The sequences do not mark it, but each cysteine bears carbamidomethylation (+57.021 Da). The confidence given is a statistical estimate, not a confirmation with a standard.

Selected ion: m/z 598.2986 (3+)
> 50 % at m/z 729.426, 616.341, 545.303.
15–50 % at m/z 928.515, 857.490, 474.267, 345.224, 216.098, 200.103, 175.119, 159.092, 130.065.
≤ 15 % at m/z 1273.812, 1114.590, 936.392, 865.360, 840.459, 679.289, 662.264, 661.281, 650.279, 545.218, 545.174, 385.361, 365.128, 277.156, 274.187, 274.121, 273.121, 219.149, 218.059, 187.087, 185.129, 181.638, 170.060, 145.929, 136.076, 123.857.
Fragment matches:
- 175.119: y1
- 274.187: y2
- 345.224: y3
- 474.267: y4
- 545.303: y5
- 616.341: y6
- 729.426: y7
- 857.490: y8
- 928.515: y9
- 1114.590: y10
- 216.098: b2
- 273.121: b3
- 679.289: b6
- 865.360: b7
- 936.392: b8
- 840.459: y8-17
- 661.281: b6-18
- 662.264: b6-17
- 185.129: internal-LA
- 200.103: internal-AQ
- 218.059: internal-GC
- 365.128: internal-GCF
- 159.092: immonium W
Best match: SQGCFVWAQLAAEAVR (prob. 0.99)
Modified residues: only the fixed ones
Elemental formula: C79H121N23O23S
Calculated monoisotopic mass: 1791.8726 Da
Precursor mass error: +0.7 ppm
Matched intensity: 80%
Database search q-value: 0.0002
Source protein: Nephrocystin 3-like N-terminal domain-containing protein (ASPBRDRAFT_162737, A0A1L9U5M6)
Protein positions: 490-505
Taxon: Aspergillus brasiliensis

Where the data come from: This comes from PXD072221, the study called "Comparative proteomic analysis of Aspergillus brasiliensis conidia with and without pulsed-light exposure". The sample comes from Aspergillus brasiliensis CBS 101740. Digested with trypsin. Run on Q Exactive HF.